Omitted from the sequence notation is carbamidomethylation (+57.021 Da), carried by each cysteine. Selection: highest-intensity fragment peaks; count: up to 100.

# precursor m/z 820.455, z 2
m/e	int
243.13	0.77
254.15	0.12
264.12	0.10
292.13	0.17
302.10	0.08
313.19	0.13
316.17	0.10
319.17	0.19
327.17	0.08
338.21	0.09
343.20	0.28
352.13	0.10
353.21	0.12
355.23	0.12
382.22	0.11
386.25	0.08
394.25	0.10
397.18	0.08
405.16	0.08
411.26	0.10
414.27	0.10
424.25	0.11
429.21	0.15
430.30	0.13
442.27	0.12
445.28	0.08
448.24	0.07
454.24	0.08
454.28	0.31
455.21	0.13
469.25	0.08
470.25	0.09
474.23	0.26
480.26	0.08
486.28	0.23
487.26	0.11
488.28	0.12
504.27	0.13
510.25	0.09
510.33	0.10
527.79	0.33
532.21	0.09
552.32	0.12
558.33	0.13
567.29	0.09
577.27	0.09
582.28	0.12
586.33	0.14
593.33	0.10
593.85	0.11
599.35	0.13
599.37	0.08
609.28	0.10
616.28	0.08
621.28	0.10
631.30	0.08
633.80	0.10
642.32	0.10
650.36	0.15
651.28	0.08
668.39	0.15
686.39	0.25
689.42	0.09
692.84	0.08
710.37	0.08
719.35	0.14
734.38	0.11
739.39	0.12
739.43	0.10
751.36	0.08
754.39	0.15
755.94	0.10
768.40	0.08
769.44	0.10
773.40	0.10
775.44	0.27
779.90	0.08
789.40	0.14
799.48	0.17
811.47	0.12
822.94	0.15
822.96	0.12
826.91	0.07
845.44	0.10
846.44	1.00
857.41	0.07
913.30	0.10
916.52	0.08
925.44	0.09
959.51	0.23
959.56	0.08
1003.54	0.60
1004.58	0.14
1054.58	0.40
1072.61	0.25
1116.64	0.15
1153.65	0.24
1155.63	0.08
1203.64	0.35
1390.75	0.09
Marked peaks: 454.28 (y4); 1054.58 (y9); 527.79 (y9^2); 1153.65 (y10); 755.94 (y13^2); 243.13 (b2); 487.26 (b4); 586.33 (b5); 338.21 (b3-H2O); 469.25 (b4-H2O); 558.33 (a5)
Call: ELLMVPLFGWHGLK
ID confidence: 90%
Close rivals: none
Modified residues: none | Monoisotopic mass: 1638.8956 Da | Explained intensity: 18% | Backbone bonds with an ion: 5 of 13 | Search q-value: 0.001 | Precursor neutral mass: 1638.895 Da | Order not shown by the fragments: L3-M4, P6-W10, H11-K14

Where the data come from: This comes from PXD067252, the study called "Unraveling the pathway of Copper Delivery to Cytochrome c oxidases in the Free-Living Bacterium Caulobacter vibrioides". The sample is from Caulobacter vibrioides NA1000. Sample conditions: strain: NA1000; material: whole cells. Proteins were cut into peptides with trypsin. The experiment used timsTOF Pro as its mass spectrometer.